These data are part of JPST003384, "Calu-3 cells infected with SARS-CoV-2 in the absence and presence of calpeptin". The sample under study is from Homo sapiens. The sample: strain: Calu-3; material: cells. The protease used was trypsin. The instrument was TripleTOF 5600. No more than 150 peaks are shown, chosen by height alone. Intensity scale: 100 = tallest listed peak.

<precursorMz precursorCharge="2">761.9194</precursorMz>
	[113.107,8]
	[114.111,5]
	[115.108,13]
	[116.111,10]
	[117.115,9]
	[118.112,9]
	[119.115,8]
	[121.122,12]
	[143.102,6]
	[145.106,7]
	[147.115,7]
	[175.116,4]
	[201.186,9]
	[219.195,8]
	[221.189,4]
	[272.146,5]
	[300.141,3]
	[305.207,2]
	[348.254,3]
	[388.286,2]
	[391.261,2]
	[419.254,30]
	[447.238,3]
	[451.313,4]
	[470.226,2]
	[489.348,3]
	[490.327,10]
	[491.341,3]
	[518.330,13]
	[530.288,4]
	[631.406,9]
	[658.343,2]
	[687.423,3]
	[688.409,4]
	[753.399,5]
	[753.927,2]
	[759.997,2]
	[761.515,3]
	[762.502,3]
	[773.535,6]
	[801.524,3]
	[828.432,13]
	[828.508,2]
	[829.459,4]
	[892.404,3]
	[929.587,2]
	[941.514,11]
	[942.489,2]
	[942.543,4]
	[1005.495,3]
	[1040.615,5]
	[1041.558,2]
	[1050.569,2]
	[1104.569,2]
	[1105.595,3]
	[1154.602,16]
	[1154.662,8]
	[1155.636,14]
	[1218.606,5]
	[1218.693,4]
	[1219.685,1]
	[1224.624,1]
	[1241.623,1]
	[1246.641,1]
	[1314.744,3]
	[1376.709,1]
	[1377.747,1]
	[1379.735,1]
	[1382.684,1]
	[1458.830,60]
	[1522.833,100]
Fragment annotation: tag reporter 113.107; tag reporter 114.111; tag reporter 115.108; tag reporter 116.111; tag reporter 117.115; tag reporter 118.112; tag reporter 119.115; tag reporter 121.122; y1+ 175.116; a1+ 391.261; b1+ 419.254; y4+ 447.238; a2+ 490.327; b2+ 518.330; b3+ 631.406; precursor-NH3++ 753.399; b5+ 801.524; y8-CH4SO+ 828.432; b6+ 929.587; y9-CH4SO+ 941.514; y9+ 1005.495; y10+ 1104.569; precursor+ 1522.833
Assignment: [+304.2054]-NVIGLQM[+15.9949]GTNR (very high, 99%)
PTMs: an iTRAQ 8-plex tag on the N-terminus and oxidation on M7
Calculated monoisotopic mass: 1521.8240 Da
Precursor error: +0.2 ppm
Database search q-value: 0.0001
Protein: Transgelin-2 (TAGLN2, P37802)
Residues: 172-182
Species: Homo sapiens
Neutral mass: 1521.824 Da
Order not shown by the fragments: G4-L5, G8-N10